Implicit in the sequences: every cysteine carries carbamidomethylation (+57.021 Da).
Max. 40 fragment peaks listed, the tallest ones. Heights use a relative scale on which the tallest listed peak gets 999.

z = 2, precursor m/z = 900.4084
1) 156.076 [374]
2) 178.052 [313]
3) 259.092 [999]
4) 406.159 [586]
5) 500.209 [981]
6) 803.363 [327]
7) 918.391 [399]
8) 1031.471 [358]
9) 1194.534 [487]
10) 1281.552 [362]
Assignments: 156.076 is y1+ +H; 500.209 is y5+; 803.363 is y8+ +GFV; 918.391 is y9+ +D; 1031.471 is y10+ +L; 1194.534 is y11+ +Y; 1281.552 is y12+ +S; 259.092 is b2+ +EE; 406.159 is b3+ +F
Candidate sequences:
* EEFLSYLDGFVSAGEH	99%
Mods: none
Chemical formula: C82H114N18O28
Monoisotopic mass: 1798.8050 Da
Error: -1.5 ppm
Intensity explained: 94%
Source protein: Pyruvate dehydrogenase (Acetyl-transferring) E1 component, alpha subunit (RAM_47265, A0A9R0P7S7)
Location: 386-401
Organism: Amycolatopsis mediterranei
Order not fixed by the main ion series: G9-V11, S12-E15

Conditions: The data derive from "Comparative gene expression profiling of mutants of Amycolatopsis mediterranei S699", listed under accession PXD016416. This sample is of Amycolatopsis mediterranei S699 origin. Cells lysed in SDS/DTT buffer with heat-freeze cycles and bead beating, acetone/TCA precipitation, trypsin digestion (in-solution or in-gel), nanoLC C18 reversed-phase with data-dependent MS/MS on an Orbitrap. Experimental condition: material: cells. The protein sample was treated with trypsin for digestion. What were the spectra measured on? Q Exactive.